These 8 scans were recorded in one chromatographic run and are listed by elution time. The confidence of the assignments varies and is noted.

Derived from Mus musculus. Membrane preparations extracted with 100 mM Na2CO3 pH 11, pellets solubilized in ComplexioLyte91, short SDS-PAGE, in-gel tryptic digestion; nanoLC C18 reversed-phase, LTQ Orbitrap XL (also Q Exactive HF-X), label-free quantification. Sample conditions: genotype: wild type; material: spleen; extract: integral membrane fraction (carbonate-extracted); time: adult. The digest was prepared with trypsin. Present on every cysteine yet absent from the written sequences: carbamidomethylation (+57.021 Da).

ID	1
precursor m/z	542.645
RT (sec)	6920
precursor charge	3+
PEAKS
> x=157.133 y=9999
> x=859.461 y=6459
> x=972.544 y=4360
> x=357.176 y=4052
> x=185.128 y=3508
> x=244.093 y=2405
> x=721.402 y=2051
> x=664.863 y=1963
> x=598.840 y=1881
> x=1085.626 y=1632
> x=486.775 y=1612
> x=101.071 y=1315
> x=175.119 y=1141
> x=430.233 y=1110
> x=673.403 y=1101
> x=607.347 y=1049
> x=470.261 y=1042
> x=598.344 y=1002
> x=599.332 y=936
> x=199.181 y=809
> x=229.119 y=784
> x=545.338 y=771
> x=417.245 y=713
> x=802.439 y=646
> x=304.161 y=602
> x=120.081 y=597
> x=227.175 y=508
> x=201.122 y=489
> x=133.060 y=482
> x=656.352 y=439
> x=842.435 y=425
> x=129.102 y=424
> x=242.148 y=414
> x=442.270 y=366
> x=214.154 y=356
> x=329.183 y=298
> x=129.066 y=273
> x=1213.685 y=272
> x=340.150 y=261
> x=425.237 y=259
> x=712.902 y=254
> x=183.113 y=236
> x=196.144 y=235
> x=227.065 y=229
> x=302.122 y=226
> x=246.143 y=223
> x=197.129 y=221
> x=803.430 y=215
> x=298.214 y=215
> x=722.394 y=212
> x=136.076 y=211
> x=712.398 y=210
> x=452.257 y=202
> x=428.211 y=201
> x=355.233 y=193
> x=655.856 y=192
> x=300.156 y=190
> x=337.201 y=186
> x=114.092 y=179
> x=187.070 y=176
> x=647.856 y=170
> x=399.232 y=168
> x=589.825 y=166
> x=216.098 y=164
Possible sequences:
#1 AILDQLLGEQKLER	99%
Molecular formula: C71H124N20O23
Fragment ions:
imm. Q: 101.071
a2: 157.133
y1: 175.119
b2: 185.128
internal-GE: 187.070
internal-IL-CO: 199.181
internal-LD-CO: 201.122
internal-QL-CO: 214.154
internal-DQ-CO: 216.098
internal-IL: 227.175
internal-LD: 229.119
internal-QL: 242.148
internal-DQ: 244.093
b3: 298.214
internal-LGE: 300.156
y2: 304.161
y5^2: 337.201
internal-QLL: 355.233
internal-LDQ: 357.176
y3-H2O: 399.232
y3: 417.245
internal-LGEQ: 428.211
y7^2: 430.233
internal-ILDQ: 470.261
y8^2: 486.775
y4: 545.338
y10-H2O^2: 598.344
y10-NH3^2: 598.840
y10^2: 607.347
y11-H2O^2: 655.856
y11-NH3^2: 656.352
y11^2: 664.863
y5: 673.403
y12-H2O^2: 712.398
y12-H2O^2 M+1: 712.902
y12^2: 721.402
y6: 802.439
y7-NH3: 842.435
y7: 859.461
y8: 972.544
y9: 1085.626
y10: 1213.685

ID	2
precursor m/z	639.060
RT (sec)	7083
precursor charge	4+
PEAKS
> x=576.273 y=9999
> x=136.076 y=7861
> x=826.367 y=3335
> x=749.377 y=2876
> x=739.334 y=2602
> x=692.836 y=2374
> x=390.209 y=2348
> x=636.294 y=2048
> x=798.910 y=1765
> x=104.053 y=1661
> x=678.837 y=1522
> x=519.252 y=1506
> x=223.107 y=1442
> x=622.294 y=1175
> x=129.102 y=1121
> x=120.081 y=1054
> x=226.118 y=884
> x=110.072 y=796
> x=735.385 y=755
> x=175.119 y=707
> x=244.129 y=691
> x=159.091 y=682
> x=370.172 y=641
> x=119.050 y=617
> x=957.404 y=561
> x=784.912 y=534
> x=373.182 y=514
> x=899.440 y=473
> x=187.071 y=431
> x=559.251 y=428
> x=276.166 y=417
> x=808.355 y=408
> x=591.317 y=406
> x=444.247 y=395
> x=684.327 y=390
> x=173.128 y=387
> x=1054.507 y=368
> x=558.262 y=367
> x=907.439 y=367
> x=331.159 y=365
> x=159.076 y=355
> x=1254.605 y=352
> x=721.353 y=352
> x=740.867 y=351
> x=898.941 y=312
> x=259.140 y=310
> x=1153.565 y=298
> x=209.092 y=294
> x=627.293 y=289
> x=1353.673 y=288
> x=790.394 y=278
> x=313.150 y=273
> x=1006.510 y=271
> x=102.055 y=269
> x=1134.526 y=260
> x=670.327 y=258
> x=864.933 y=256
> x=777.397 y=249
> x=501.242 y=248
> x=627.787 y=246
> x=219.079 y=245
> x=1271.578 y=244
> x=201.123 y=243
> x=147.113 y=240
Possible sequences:
#1 DKSLFWENNHLLVMSYGENTR	99%
Molecular formula: C113H169N31O35S
Fragment ions:
imm. E: 102.055
imm. M: 104.053
imm. H: 110.072
imm. F: 120.081
imm. Y: 136.076
internal-GE-CO: 159.076
imm. W: 159.091
internal-SL-CO: 173.128
y1: 175.119
internal-GE: 187.071
internal-SL: 201.123
internal-MS: 219.079
b2-H2O: 226.118
b2: 244.129
y2-NH3: 259.140
y2: 276.166
b3-H2O: 313.150
b3: 331.159
y6^2: 370.172
y3-NH3: 373.182
y3: 390.209
b4: 444.247
y4-H2O: 501.242
y4: 519.252
y5-H2O: 558.262
y5-NH3: 559.251
y5: 576.273
b5: 591.317
b10-H2O^2: 627.293
b10^2: 636.294
b11-NH3^2: 684.327
b11^2: 692.836
y6: 739.334
b12-NH3^2: 740.867
b12^2: 749.377
b6: 777.397
b13-NH3^2: 790.394
b13^2: 798.910
y7-H2O: 808.355
y7: 826.367
b15-H2O^2: 898.941
b15-NH3^2: 899.440
y8: 957.404
b9: 1134.526
b10: 1271.578

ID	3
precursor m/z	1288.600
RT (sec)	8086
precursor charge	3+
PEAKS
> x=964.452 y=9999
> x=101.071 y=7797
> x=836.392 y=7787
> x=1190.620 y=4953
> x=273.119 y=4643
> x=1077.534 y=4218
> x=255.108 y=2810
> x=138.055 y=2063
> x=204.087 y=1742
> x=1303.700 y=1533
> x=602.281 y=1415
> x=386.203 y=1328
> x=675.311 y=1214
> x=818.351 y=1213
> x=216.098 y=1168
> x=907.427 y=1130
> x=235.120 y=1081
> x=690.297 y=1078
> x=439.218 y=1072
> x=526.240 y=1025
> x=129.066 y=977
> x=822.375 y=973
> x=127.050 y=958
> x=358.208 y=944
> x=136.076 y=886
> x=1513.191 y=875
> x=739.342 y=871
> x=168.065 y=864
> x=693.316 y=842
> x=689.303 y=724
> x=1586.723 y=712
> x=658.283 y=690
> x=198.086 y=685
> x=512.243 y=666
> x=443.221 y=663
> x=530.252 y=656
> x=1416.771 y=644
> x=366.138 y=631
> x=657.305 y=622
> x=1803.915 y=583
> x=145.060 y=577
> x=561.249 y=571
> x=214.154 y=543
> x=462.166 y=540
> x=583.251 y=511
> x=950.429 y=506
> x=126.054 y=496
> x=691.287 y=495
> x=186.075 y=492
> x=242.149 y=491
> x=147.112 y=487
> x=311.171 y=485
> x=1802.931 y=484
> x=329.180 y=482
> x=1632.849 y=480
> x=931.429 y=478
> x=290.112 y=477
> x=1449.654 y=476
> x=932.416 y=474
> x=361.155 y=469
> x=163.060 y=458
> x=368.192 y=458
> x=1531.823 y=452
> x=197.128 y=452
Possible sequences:
#1 GSQIGSYFGASLCSVDMDADGNTNLILIGAPHYYEK	99%
Molecular formula: C169H255N43O57S2
Fragment ions:
imm. Q: 101.071
b2-H2O: 127.050
internal-GA: 129.066
imm. Y: 136.076
b2: 145.060
y1: 147.112
internal-SQ-H2O: 198.086
internal-QI-CO: 214.154
internal-SQ: 216.098
internal-PH: 235.120
internal-QI: 242.149
b3-H2O: 255.108
b3: 273.119
internal-SQI-H2O: 311.171
internal-SQI: 329.180
a4: 358.208
internal-SLC: 361.155
b4-H2O: 368.192
b4: 386.203
y3: 439.218
b5: 443.221
internal-CSVD: 462.166
b6-H2O: 512.243
b6: 530.252
y4: 602.281
b7-H2O: 675.311
b7: 693.316
y5: 739.342
b8-H2O: 822.375
y6: 836.392
y7: 907.427
b10-H2O: 950.429
y8: 964.452
y9: 1077.534
y10: 1190.620
y11: 1303.700
y12: 1416.771
y16: 1802.931

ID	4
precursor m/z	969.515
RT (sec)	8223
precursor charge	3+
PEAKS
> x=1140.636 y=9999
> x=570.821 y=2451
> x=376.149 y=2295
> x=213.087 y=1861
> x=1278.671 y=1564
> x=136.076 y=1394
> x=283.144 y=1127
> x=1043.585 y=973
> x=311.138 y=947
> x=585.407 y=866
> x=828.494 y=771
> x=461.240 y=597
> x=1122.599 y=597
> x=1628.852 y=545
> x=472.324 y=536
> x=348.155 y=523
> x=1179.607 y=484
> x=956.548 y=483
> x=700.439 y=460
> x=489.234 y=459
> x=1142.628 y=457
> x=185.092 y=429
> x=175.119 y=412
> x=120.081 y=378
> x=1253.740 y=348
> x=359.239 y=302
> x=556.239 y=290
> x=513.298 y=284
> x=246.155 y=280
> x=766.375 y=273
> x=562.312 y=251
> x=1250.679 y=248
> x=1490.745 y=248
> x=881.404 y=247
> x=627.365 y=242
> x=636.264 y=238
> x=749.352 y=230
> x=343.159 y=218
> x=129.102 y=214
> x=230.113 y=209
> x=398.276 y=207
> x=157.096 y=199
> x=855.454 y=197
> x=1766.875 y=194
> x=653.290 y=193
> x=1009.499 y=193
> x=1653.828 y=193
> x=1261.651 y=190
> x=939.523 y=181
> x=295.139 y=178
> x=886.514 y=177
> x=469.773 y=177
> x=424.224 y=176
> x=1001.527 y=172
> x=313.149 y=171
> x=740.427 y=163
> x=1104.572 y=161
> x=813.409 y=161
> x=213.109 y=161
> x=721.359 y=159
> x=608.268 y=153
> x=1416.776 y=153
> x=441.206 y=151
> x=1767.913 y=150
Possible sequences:
#1 YFLDNLDKLGVPDYIPSQQDILLAR	99%
Molecular formula: C134H208N32O40
Fragment ions:
imm. F: 120.081
internal-GV-CO: 129.102
imm. Y: 136.076
internal-GV: 157.096
y1: 175.119
internal-PS: 185.092
internal-PD: 213.087
y2: 246.155
a2: 283.144
internal-PSQ-H2O: 295.139
b2: 311.138
internal-PSQ: 313.149
internal-LDN: 343.159
y3: 359.239
internal-PDY: 376.149
internal-KLGV: 398.276
b3: 424.224
internal-PSQQ: 441.206
internal-YIPS: 461.240
y8-H2O^2: 469.773
y4: 472.324
internal-PDYI: 489.234
y9-H2O^2: 513.298
internal-PSQQD: 556.239
y10-NH3^2: 562.312
y10^2: 570.821
y5: 585.407
y11^2: 627.365
b5-NH3: 636.264
b5: 653.290
y6: 700.439
b6-NH3: 749.352
b6: 766.375
y7: 828.494
y15-H2O^2: 855.454
b7: 881.404
y8-NH3: 939.523
y8: 956.548
b8: 1009.499
y9: 1043.585
b9-H2O: 1104.572
b9: 1122.599
y10: 1140.636
b10: 1179.607
a11: 1250.679
b11-NH3: 1261.651
b11: 1278.671
y12: 1416.776
b13: 1490.745
y14: 1628.852
b14: 1653.828
b15: 1766.875
y16-NH3: 1767.913

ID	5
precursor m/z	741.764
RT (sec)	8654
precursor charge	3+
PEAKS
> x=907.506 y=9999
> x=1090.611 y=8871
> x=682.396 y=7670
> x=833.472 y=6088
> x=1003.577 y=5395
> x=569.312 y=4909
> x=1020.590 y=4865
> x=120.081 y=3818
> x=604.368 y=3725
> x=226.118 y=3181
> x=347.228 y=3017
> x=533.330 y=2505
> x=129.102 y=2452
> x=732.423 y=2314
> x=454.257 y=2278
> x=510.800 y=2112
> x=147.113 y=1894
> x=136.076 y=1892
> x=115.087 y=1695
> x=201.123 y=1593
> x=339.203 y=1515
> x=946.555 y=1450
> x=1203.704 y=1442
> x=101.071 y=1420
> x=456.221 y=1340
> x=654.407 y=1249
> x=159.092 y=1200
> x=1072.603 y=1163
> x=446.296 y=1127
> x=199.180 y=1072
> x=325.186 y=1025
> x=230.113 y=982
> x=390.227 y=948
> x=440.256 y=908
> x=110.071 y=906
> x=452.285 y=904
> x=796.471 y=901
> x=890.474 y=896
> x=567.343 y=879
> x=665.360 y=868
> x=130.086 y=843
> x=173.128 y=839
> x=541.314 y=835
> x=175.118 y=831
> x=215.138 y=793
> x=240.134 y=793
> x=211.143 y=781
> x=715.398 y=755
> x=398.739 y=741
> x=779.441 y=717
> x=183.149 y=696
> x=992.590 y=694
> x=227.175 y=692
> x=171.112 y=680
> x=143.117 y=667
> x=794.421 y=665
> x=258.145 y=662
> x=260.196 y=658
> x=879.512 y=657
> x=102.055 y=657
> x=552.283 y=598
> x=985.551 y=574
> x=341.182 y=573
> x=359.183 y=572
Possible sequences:
#1 IPLNMLPQLISGLTQASVSLK	99%
Molecular formula: C100H175N25O29S
Fragment ions:
imm. Q: 101.071
y1-H2O: 129.102
y1-NH3: 130.086
internal-GL-CO: 143.117
y1: 147.113
internal-GL: 171.112
internal-IS-CO: 173.128
a2: 183.149
internal-LI-CO: 199.180
internal-IS: 201.123
b2: 211.143
y4-NH3^2: 215.138
internal-PQ: 226.118
internal-LI: 227.175
internal-TQ: 230.113
internal-ISG-H2O: 240.134
internal-ISG: 258.145
y2: 260.196
internal-PLN: 325.186
internal-LPQ: 339.203
y3: 347.228
y4: 446.296
internal-LPQL: 452.285
y5: 533.330
a5: 541.314
b5-NH3: 552.283
b5: 569.312
y6: 604.368
b6: 682.396
y7-NH3: 715.398
y7: 732.423
b7: 779.441
y8: 833.472
a8: 879.512
b8-NH3: 890.474
b8: 907.506
y9: 946.555
a9: 992.590
y10: 1003.577
b9: 1020.590
y11-H2O: 1072.603
y11: 1090.611
y12: 1203.704

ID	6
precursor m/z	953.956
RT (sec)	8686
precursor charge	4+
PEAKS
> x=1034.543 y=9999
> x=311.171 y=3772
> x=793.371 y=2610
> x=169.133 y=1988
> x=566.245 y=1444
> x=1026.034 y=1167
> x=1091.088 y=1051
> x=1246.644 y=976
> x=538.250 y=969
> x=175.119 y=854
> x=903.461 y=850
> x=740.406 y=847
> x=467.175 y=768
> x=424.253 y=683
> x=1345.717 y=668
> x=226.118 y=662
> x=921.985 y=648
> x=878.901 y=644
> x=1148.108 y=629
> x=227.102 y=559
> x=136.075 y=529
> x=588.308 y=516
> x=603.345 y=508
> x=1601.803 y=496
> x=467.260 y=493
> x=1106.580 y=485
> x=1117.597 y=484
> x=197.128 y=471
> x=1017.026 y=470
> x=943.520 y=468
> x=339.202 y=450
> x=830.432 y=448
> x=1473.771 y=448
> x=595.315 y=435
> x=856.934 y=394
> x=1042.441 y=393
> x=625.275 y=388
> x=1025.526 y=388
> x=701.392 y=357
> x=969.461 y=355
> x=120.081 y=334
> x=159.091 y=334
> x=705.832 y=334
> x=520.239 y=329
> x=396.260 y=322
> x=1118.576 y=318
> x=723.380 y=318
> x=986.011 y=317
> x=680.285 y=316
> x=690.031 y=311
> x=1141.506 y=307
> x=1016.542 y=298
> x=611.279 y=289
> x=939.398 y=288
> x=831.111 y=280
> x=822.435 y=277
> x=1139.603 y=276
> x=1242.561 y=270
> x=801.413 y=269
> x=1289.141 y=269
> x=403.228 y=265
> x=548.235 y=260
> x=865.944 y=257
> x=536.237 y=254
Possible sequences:
#1 TEYSSSHFPNVVLWDLPGLGATAQTVEDYVEEMK	60%
Fragment ions:
imm. F: 120.081
imm. Y: 136.075
imm. W: 159.091
y4: 536.237
b11^2: 625.275
y18^2: 969.461
y8: 1042.441
y9: 1141.506
y10: 1242.561

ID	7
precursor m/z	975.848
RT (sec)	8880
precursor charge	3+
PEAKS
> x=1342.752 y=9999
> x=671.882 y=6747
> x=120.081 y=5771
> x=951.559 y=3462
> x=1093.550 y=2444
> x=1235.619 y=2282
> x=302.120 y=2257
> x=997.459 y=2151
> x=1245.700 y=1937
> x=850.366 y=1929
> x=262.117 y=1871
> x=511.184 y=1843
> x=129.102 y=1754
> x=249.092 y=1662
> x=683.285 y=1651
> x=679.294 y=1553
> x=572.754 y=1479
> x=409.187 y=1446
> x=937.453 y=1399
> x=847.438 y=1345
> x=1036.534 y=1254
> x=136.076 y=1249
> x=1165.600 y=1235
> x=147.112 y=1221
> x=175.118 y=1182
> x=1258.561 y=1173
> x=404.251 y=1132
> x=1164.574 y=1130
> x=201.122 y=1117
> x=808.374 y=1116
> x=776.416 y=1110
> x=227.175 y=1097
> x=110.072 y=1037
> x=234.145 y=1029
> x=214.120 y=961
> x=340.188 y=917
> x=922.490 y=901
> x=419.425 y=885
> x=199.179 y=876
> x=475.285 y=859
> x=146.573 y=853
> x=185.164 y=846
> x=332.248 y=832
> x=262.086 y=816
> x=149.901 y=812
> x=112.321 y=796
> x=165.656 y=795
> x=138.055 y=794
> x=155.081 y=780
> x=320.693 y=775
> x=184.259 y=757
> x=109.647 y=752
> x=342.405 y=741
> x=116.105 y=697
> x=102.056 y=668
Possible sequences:
#1 M[+15.9949]TFDPEIFFNVLLPPIIFHAGYSLK	90%
Molecular formula: C143H209N29O35S
Fragment ions:
imm. E: 102.056
imm. H: 110.072
imm. F: 120.081
y1-H2O: 129.102
imm. Y: 136.076
y1: 147.112
internal-LL-CO: 199.179
internal-SL: 201.122
internal-NV: 214.120
internal-LL: 227.175
b2: 249.092
internal-FN: 262.117
internal-PEI: 340.188
internal-FFN: 409.187
b4: 511.184
y12^2: 671.882
b7: 850.366
y8: 922.490
y11: 1245.700
b10: 1258.561
y12: 1342.752

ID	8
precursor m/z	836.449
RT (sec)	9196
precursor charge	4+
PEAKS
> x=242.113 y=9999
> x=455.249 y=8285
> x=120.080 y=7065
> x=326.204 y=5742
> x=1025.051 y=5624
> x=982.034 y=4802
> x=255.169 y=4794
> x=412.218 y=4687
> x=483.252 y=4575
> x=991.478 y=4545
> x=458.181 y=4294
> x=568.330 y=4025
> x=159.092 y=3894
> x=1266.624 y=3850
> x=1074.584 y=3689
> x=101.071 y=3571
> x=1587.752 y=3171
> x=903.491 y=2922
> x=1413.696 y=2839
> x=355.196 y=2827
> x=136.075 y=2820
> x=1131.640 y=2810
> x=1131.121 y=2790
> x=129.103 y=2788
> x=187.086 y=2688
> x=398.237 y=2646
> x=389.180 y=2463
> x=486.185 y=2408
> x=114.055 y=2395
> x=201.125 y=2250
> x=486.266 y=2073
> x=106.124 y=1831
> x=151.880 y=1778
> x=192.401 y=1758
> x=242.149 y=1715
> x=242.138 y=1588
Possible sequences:
#1 [-17.0265]-QMGWALADLLLVSGVATATTLAWHRVSPPAAR	60%
Fragment ions:
imm. Q: 101.071
imm. W: 159.092
a4: 458.181
b4: 486.185
y17^2: 903.491
y20^2: 1025.051
y21^2: 1074.584
y22^2: 1131.121